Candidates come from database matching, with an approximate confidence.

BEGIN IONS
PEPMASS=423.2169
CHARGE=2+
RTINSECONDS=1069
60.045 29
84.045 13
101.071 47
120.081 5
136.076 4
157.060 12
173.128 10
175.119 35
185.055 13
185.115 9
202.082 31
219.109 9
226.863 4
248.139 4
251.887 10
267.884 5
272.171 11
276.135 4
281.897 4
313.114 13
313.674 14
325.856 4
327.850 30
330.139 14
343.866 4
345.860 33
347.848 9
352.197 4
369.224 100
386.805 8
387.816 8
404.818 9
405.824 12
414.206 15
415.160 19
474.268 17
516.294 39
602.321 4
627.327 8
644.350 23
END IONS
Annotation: y1 +R (175.119); y2 +P (272.171); y3 +P (369.224); y4 +F (516.294); y5 +Q (644.350); b2 +SN (202.082); b3 +Q (330.139); y3-NH3 (352.197); y5-NH3 (627.327); b2-NH3 (185.055); b3-NH3 (313.114); a1 (60.045); internal QF-CO (248.139); internal QF (276.135); imm(Q-NH3) (84.045); imm(Q) (101.071); imm(F) (120.081)
Likeliest peptide: SNQFPPR
Match confidence: very strong
Lower-ranked matches: none
Calculated monoisotopic mass: 844.4192 Da; Matched intensity: 61%; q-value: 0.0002

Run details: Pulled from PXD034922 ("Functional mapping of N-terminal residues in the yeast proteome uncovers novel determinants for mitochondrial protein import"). Species: Saccharomyces cerevisiae. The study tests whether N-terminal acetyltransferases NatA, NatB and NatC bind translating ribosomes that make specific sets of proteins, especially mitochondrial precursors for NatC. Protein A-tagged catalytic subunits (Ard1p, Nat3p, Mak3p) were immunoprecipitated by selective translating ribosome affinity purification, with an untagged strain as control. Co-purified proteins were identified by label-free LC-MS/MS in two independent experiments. Conditions of this sample: strain: BY4741; material: cells; genotype: MAK3-protein A tagged; treatment: bait Mak3p (NatC); extract: IgG affinity purification of translating ribosomes (sel-TRAP). The protease used was trypsin. Instrument: Q Exactive (fragmentation by HCD).